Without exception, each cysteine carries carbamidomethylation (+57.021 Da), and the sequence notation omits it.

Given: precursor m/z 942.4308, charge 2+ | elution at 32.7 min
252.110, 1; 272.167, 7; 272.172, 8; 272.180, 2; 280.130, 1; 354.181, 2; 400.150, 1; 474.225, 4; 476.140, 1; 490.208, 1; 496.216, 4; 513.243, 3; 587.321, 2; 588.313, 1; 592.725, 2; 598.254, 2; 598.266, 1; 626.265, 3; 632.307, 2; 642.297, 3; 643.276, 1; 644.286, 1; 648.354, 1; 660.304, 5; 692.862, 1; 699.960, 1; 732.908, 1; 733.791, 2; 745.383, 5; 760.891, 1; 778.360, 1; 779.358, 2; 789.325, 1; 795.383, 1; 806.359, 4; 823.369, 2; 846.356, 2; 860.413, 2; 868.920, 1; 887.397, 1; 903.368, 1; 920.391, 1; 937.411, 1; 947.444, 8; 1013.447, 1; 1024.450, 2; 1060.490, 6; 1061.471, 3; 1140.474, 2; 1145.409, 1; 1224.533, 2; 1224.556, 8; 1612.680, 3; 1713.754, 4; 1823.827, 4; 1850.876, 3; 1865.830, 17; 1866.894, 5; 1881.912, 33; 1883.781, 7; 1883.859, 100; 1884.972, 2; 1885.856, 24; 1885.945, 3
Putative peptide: LGGGNNFYNSDGTLSDPR [99%]
Modifications: none
Calculated monoisotopic mass: 1882.8446 Da
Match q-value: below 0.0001
Residues whose order the peaks leave open: L1-G2, G3-N6, G12-T13, S15-D16, P17-R18
Peak assignments: y2 at 272.172, y4 at 474.225, y5 at 587.321, y7 at 745.383, y8 at 860.413, y9 at 947.444, y10 at 1061.471, y11 at 1224.556, y16 at 1713.754, b6 at 513.243, b7 at 660.304, b8 at 823.369, b9 at 937.411, b10 at 1024.450, b16 at 1612.680, b6-NH3 at 496.216, b7-H2O at 642.297, b7-NH3 at 643.276, b8-NH3 at 806.359, b9-NH3 at 920.391, a8 at 795.383, p at 1883.859

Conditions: The biological material was derived from Chryseobacterium nematophagum. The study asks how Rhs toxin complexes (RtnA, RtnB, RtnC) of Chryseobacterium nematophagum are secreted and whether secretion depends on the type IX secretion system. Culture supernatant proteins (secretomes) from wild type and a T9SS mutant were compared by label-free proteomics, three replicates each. The sample: material: culture supernatant (secreted proteins); genotype: wild type; time: overnight culture; extract: TCA precipitation. enzyme=trypsin. The measurements were made on timsTOF HT.